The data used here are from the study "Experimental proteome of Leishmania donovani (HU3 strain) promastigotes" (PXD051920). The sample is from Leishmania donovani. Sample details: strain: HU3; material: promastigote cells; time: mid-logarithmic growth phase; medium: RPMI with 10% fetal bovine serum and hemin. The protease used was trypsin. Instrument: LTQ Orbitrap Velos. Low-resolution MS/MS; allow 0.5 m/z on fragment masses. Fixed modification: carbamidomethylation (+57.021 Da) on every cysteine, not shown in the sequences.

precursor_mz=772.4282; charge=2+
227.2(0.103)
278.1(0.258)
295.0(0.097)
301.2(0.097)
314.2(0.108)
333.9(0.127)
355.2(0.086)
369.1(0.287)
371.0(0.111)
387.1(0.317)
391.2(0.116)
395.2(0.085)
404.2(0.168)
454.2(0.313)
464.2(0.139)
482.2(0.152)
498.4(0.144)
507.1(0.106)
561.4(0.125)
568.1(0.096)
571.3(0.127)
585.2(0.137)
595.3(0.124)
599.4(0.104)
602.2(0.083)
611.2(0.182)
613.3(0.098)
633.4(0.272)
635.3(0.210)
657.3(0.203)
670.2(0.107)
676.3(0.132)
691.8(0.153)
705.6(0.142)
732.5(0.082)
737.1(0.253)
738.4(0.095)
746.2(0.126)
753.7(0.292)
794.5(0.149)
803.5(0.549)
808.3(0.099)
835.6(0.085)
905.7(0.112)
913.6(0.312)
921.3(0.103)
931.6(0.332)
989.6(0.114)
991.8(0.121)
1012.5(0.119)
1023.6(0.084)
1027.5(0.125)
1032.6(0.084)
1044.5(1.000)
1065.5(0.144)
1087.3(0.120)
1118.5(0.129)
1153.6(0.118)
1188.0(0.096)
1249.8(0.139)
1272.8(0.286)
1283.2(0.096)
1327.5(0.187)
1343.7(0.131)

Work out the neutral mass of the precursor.
Computed: 1542.842 Da. Method: (m/z − 1.00728) × 2.

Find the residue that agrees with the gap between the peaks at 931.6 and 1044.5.
The match is leucine or isoleucine (L/I): gap 112.9, residue mass 113.1.

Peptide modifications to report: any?
No reportable modification.

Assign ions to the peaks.
278.1 y2, 391.2 y3, 633.4 y5, 732.5 y6, 803.5 y7, 931.6 y8, 1044.5 y9, 1272.8 y11, 1343.7 y12, 387.1 b4, 613.3 b6, 1153.6 b11, 913.6 y8-18, 369.1 b4-18, 482.2 b5-18, 595.3 b6-18, 794.5 b8-18, 1023.6 b10-17

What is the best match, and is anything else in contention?
EAADILQAVELIMK
How sure: 99%

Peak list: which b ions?
b4, b6 and b11.

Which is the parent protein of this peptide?
Polyprenyl synthase, putative (LDBPK_190210, E9BE17), residues 682 to 695 (shared; other genes: 3).

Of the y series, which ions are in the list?
y2, y3, y5, y6, y7, y8, y9, y11 and y12.

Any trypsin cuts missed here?
No missed sites.